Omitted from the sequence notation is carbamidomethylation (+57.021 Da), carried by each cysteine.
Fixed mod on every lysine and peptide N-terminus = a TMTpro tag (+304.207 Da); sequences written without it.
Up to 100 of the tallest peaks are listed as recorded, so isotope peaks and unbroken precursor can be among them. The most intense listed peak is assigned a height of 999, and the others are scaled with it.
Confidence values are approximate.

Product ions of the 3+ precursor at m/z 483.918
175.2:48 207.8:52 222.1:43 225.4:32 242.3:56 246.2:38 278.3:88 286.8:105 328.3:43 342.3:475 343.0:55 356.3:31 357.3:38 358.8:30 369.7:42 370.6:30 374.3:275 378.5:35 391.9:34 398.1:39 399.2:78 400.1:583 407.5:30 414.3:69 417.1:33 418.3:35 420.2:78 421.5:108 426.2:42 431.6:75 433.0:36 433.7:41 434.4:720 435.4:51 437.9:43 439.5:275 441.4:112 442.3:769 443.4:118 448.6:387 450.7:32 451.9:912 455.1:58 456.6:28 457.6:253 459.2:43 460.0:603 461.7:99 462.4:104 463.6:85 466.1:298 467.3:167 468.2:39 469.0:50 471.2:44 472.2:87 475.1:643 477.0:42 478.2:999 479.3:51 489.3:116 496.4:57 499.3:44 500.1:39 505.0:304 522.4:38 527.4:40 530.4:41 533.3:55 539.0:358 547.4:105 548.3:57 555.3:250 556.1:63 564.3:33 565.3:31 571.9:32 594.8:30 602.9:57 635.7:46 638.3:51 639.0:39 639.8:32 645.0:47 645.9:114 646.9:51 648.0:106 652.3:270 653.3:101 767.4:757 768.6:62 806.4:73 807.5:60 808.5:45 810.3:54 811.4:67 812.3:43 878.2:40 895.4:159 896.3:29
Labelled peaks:
- 175.2: y1 +R
- 246.2: y2 +A
- 374.3: y3 +Q
- 489.3: y4 +D
- 652.3: y5 +Y
- 767.4: y6 +D
- 895.4: y7 +Q
- 448.6: y7^2
- 505.0: y8^2 +L
- 442.3: b1 +H
- 555.3: b2 +L
- 278.3: b2^2
- 342.3: b3^2 +Q
- 400.1: b4^2 +D
- 539.0: b6^2 +YD
- 414.3: a1
- 472.2: y4-17 or b5-18^2
- 478.2: prec-18^3
- 443.4: b1 isotope
- 556.1: b2 isotope
- 653.3: y5 isotope
- 896.3: y7 isotope
Peptide matches:
1. HLQDYDQAR [firm, 99%]
Theoretical neutral mass: 1448.7333 Da
From protein: Tetratricopeptide repeat protein 9C (TTC9C, Q8N5M4)
Residues the ladder does not order: none

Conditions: The sample material stems from Homo sapiens. Sample details: material: cultured cells; health: pancreatic ductal adenocarcinoma (KRAS mutant); extract: total peptides (global proteome); multiplexed conditions: SCH772984 1 uM vs vehicle (DMSO), 1 h and 24 h; fraction: 8. The protease here was trypsin. Spectra were recorded on Orbitrap Fusion Lumos using CID fragmentation. Fragment m/z values are accurate only to about 0.5.